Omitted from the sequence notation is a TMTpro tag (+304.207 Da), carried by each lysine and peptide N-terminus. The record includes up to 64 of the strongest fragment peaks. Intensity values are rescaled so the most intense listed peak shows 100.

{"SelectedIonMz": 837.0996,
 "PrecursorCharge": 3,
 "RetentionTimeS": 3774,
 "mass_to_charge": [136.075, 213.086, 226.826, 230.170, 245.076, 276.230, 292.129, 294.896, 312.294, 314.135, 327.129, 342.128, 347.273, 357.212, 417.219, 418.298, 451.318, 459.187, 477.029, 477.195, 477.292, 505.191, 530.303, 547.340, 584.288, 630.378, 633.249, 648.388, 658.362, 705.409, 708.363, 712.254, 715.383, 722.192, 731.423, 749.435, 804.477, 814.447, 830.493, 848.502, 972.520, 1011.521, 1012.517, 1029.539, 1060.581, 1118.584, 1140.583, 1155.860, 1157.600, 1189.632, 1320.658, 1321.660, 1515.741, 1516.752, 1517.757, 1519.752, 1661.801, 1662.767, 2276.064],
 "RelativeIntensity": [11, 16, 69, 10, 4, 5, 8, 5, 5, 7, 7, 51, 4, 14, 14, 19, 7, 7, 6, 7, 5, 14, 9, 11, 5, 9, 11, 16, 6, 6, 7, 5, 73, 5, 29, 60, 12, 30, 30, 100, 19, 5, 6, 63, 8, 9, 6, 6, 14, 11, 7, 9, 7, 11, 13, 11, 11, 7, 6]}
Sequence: LETTVPDEYQGSAVGQINQR (confidence 99%)
Calculated monoisotopic mass: 2508.2781 Da
Bonds covered: 15 of 19
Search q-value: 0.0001
Precursor neutral mass: 2508.277 Da
Order not fixed by the main ion series: P6-D7, S12-A13, N18-R20
Annotated peaks: 848.502 b5, 715.383 y6, 1029.539 y10, 749.435 b4, 342.128 PDE internal, 830.493 b5-18, 814.447 y7, 731.423 b4-18, 418.298 b1, 972.520 y9, 648.388 b3, 213.086 PD internal, 417.219 y3, 505.191 PDEY internal, 1157.600 y11, 1519.752 b11-18, 633.249 PDEYQ internal, 1189.632 b8, 136.075 imm Y, 547.340 b2, 1321.660 y12 13C, 630.378 b3-18, 530.303 y4, 1060.581 b7, 292.129 YQ internal, 1320.658 y12, 658.362 y5, 1140.583 y11-17, 1012.517 y10-17, 1011.521 y10-18, 245.076 DE internal

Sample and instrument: Sample from Bdellovibrio bacteriovorus HD100. The sample: strain: HD100 and K-12 MG1655; material: cell pellet; genotype: wild type; medium: Ca/HEPES buffer. The digesting enzyme was trypsin. Instrument for these spectra: Orbitrap Fusion Lumos.